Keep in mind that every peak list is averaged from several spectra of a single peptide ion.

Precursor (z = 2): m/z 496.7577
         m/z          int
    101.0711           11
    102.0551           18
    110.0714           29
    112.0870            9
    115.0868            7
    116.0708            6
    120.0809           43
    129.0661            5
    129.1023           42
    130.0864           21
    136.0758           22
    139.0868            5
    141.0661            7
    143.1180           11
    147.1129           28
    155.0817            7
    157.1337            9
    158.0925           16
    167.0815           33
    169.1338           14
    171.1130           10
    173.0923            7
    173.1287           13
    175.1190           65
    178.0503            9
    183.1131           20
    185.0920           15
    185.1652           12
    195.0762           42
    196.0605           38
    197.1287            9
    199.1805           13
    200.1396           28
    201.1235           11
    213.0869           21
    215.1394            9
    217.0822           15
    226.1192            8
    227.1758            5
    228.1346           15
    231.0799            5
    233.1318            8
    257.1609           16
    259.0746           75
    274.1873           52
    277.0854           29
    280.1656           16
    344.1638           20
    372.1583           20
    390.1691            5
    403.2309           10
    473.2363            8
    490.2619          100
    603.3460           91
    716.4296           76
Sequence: EM[Oxidation]IISEVR (99%)
Chemical formula: C41H73N11O15S; Calculated mass: 991.5008 Da; Residues the ladder does not order: E1-M2
Peak identities:
  490.2619 y4
  603.3460 y5
  716.4296 y6
  259.0746 b2-H2O
  175.1190 y1
  274.1873 y2
  277.0854 b2
  213.0869 b2-CH4SO
  183.1131 internal IS-H2O
  372.1583 b3-H2O
  102.0551 a1
  158.0925 y1-NH3
  257.1609 y2-NH3
  217.0822 internal SE
  199.1805 internal II-CO
  173.1287 internal IS-CO
  201.1235 internal IS
  403.2309 y3
  112.0870 immonium R-NH3
  473.2363 y4-NH3
  390.1691 b3
  227.1758 internal II

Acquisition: The sample was taken from Escherichia coli. Acquired with HCD fragmentation.